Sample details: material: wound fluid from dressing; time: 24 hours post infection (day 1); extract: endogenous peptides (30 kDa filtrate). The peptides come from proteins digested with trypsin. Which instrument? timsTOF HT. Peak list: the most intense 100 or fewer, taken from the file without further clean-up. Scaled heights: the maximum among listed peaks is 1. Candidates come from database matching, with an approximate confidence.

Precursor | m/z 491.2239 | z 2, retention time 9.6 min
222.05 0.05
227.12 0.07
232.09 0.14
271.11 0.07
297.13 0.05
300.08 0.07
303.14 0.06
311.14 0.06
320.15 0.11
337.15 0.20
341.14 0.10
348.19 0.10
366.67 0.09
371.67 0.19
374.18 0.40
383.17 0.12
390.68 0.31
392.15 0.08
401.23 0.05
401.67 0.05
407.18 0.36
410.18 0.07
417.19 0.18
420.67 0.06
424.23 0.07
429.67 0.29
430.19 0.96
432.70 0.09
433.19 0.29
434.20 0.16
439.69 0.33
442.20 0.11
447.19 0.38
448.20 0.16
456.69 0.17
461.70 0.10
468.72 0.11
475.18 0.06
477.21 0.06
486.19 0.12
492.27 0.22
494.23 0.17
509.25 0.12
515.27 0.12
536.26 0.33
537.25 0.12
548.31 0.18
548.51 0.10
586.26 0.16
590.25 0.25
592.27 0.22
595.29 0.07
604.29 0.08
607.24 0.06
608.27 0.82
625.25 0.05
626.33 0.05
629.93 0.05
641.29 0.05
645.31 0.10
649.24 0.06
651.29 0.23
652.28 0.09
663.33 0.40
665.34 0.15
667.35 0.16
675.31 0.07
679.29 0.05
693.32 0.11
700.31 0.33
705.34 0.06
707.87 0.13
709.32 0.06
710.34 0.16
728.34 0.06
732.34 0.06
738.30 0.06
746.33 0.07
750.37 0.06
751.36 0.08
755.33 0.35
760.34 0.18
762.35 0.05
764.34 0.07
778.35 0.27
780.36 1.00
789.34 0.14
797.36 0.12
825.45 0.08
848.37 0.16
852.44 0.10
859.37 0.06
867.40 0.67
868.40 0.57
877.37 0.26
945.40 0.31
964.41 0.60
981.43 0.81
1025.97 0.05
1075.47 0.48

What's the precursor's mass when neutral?
M = (m/z − 1.00728) × 2 = 980.433 Da.

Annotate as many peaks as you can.
227.12: y2
374.18: y3
390.68: y6++
448.20: int(YFH)
494.23: int(SDKY)
537.25: y4
590.25: b5-H2O
608.27: b5
665.34: y5
738.30: b6-NH3
755.33: b6
762.35: y6-H2O
780.36: y6
867.40: y7
868.40: y7 13C

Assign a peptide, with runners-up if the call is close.
NSDKYFHA
Assignment confidence: confident, 99%

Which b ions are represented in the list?
b5 and b6.

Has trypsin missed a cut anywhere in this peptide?
n = 1; after K4.